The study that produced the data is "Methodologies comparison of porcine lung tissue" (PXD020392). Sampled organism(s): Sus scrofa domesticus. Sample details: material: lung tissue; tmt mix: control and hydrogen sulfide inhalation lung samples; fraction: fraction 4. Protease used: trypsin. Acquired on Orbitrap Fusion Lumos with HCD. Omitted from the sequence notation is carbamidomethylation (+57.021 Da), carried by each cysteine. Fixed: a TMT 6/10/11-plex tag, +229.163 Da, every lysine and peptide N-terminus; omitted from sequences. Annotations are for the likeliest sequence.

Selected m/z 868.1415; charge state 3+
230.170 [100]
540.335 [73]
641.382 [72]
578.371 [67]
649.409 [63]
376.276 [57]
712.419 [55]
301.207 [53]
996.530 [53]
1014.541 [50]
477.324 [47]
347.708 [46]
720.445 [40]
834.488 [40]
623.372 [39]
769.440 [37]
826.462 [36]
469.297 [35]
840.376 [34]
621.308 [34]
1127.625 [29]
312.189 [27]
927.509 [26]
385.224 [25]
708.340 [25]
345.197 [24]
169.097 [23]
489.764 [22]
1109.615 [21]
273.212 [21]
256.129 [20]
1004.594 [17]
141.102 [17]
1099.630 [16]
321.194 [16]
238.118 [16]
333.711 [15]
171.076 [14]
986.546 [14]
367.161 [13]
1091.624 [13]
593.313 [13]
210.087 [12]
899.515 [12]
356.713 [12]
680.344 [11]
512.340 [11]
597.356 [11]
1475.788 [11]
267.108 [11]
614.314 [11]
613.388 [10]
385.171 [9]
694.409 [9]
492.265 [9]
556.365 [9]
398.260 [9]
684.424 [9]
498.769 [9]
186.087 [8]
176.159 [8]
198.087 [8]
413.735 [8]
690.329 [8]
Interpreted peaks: {"y1 +K": 376.276, "y2 +T": 477.324, "y3 +T": 578.371, "y4 +A": 649.409, "y5 +A": 720.445, "y6 +N": 834.488, "y8 +GL": 1004.594, "y9 +S": 1091.624, "y13": 1475.788, "b1 +A": 301.207, "b2 +P": 398.260, "b3 +A": 469.297, "b4 +A": 540.335, "b5 +T": 641.382, "b6 +A": 712.419, "b7 +G": 769.440, "b8 +G": 826.462, "b9 +T": 927.509, "b10 +S": 1014.541, "b11 +L": 1127.625, "b5-H2O": 623.372, "b6-H2O": 694.409, "b10-H2O": 996.530, "b11-H2O": 1109.615, "a1": 273.212, "a4": 512.340, "a5": 613.388, "a6": 684.424, "a9": 899.515, "a10": 986.546, "a11": 1099.630, "internal-PA-CO": 141.102, "internal-PA": 169.097, "internal-NA": 186.087, "internal-PAS-H2O": 238.118, "internal-PAS": 256.129, "internal-PASE": 385.171, "intact tag": 230.170}
Putative IDs: {"APAATAGGTSLPASESGLNAATTK": "high"}
Mods: only the fixed ones
Elemental formula: C105[13C]8H190N28[15N]2O39
Monoisotopic mass: 2601.4016 Da
Mass error: +0.4 ppm
Explained intensity: 74%
Neutral mass: 2601.403 Da